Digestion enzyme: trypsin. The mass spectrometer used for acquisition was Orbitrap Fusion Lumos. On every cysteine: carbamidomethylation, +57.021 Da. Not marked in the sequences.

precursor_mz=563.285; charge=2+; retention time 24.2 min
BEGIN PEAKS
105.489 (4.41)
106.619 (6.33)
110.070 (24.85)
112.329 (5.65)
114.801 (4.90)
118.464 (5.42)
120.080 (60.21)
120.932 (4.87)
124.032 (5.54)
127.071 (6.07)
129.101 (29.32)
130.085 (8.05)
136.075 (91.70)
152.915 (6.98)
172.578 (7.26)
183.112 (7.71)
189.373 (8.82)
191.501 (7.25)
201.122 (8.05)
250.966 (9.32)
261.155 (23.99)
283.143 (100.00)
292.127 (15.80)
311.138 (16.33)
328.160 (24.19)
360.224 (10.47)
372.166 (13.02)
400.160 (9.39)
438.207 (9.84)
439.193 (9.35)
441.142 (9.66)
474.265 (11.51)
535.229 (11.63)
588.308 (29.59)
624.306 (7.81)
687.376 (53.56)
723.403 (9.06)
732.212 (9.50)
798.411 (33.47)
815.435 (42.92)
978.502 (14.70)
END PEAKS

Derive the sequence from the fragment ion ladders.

The precursor ion at m/z 563.285 carries charge 2+, so its neutral mass is 1124.555 Da.

The y series goes from the C-terminus, and its starting value is water plus a proton (19.018):
y2 261.155: +242.137 = a mass that would fit E + L/I, or K + N
y3 360.224: +99.069 = V
y4 474.265: +114.041 = N
y5 588.308: +114.043 = N
y6 687.376: +99.068 = V
y7 815.435: +128.059 = Q
y8 978.502: +163.067 = Y
Last y ion to MH+: 147.06 = F

b series from the N-terminal end, starting value H+ (1.007):
b2 311.138: +310.131 = a mass that would fit F + Y
b3 439.193: +128.055 = Q

These steps get as far as FYQVNNV[242.137], leaving the gaps open.

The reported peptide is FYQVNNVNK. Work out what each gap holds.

242.137: NK, 242.138 by calculation
Whole peptide: calculated 1124.561 Da, measured 1124.555.

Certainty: very high, 99%
Ion assignments: 120.080: imm F, 129.101: y1-H2O, 130.085: y1-NH3, 136.075: imm Y, 261.155: y2, 283.143: a2, 292.127: int(YQ), 311.138: b2, 328.160: int(VNN), 360.224: y3, 439.193: b3, 474.265: y4, 588.308: y5, 687.376: y6, 798.411: y7-NH3, 815.435: y7, 978.502: y8